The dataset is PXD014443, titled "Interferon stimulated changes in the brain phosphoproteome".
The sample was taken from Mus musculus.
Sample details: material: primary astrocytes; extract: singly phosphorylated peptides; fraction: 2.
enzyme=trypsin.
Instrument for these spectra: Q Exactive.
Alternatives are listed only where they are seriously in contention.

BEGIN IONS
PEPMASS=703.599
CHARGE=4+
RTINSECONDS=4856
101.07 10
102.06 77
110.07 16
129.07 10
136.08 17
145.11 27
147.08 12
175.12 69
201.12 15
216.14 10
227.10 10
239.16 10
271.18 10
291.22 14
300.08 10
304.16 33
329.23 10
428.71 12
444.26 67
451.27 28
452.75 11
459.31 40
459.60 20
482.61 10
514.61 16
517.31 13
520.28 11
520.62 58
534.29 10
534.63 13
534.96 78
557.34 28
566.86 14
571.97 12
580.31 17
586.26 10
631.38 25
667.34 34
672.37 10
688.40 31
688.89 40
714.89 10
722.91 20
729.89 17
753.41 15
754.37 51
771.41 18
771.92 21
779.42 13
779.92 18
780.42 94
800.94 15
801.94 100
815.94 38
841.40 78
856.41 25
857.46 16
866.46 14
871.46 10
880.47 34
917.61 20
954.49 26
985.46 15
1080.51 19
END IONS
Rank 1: [iTRAQ4plex]-LK[iTRAQ4plex]K[iTRAQ4plex]DSQENS[Phospho]DAELSSSEYIR
Probability: 0.99
Runners-up: n/a
Mods: an iTRAQ 4-plex tag on the N-terminus, an iTRAQ 4-plex tag on K2, an iTRAQ 4-plex tag on K3 and phosphorylation on S9; Calculated mass: 2810.3701 Da; Share of listed intensity explained: 48%; Bond coverage: 11 of 19; Protein match: Chromosome alignment-maintaining phosphoprotein 1 (Champ1, Q8K327); Position in protein: 609-628; Taxon: Mus musculus; Order taken from the database: L1-D4, S5-Q6, S9-E12, Y18-I19
Peak identities: 175.12 = y1; 451.27 = y3; 580.31 = y4; 667.34 = y5; 754.37 = y6; 841.40 = y7; 954.49 = y8; 917.61 = b4; 459.31 = b4 2+; 566.86 = b6 2+; 631.38 = b7 2+; 688.40 = b8 2+; 271.18 = y2-NH3; 722.91 = b9-H3PO4 2+; 780.42 = b10-H3PO4 2+; 815.94 = b11-H3PO4 2+; 856.41 = b11-NH3 2+; 880.47 = b12-H3PO4 2+; 201.12 = internal-LS; 101.07 = imm(Q); 102.06 = imm(E); 136.08 = imm(Y); 145.11 = intact tag